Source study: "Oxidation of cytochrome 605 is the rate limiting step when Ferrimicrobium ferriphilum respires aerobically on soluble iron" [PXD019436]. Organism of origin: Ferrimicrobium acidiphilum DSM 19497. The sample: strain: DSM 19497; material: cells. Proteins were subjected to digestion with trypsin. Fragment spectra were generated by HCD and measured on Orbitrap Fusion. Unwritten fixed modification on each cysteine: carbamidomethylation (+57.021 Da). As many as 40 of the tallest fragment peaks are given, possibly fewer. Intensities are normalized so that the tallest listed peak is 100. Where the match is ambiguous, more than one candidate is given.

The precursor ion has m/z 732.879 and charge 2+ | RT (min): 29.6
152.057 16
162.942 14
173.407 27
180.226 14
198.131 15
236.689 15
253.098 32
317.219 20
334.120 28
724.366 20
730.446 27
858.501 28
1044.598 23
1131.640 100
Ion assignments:
317.219	y(3)+
730.446	y(7)+
858.501	y(8)+
1044.598	y(10)+
1131.640	y(11)+
334.120	b(2)+
724.366	precursor-NH3++
Call: WM(+15.99)SSVQAQTILGK
Probability correct: 90%
Close rivals: none
PTMs: oxidation on M2
Calculated monoisotopic mass: 1463.7443 Da
Explained intensity: 65%
Backbone bonds with an ion: 5 of 12
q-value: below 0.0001
Source protein: Putative ABC transporter-binding protein (FEAC_27220, A0A0D8FQH5)
Organism: Ferrimicrobium acidiphilum
Observed mass: 1463.743 Da
Residues whose order the peaks leave open: W1-M2, S4-V5, A7-I10, L11-K13